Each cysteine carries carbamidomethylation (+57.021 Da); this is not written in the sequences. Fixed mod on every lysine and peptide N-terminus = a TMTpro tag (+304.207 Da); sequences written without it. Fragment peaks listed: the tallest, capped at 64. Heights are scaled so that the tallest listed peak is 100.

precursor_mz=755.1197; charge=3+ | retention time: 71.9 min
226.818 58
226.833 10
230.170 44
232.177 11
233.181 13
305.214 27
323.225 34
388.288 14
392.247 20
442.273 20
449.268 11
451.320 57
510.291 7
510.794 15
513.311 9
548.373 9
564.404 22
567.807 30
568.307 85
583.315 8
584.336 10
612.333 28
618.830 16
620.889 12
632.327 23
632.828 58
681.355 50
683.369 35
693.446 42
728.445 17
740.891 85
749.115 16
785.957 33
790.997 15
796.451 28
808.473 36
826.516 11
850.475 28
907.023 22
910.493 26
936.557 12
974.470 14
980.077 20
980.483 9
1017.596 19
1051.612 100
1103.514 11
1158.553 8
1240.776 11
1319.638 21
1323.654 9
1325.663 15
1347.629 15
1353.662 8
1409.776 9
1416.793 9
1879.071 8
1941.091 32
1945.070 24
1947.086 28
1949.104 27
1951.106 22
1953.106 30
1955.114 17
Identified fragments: y1 +K = 451.320 | y2 +L = 564.404 | y3 +E = 693.446 | y4 +D = 808.473 | y5 +K = 1240.776 | y5++ = 620.889 | y8++ +LNL = 790.997 | y9++ +A = 826.516 | y11++ +GY = 936.557 | b1 +S = 392.247 | b2 +G = 449.268 | b3 +Y = 612.333 | b4 +A = 683.369 | b5 +L = 796.451 | b6 +N = 910.493 | b8++ +LK = 728.445 | b9++ +D = 785.957 | b10++ +E = 850.475 | b11++ +L = 907.023 | a3 = 584.336 | prec-H2O+++ = 749.115 | tag ion = 305.214
Peptide: SGYALNLKDELK - 99%
Modified residues: only the fixed ones
Molecular formula: C84[13C]21H174N18[15N]6O29
Calculated mass: 2262.3405 Da
Precursor mass error: -1.4 ppm
Share of listed intensity explained: 33%
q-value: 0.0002
Protein: Imidazolonepropionase (hutI, Q6MJP9)
Location: 161-172
Protein's organism: Bdellovibrio bacteriovorus
Measured neutral mass: 2262.337 Da

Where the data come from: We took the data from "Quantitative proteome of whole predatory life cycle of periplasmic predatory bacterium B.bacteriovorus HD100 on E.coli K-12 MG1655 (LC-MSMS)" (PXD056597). Sampled organism(s): Bdellovibrio bacteriovorus HD100. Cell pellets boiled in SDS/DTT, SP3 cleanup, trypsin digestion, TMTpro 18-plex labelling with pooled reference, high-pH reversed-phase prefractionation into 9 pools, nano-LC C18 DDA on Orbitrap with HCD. Experimental condition: strain: HD100 and K-12 MG1655; material: cell pellet; genotype: wild type; medium: Ca/HEPES buffer. The digestion used trypsin. Instrument: Orbitrap Fusion Lumos.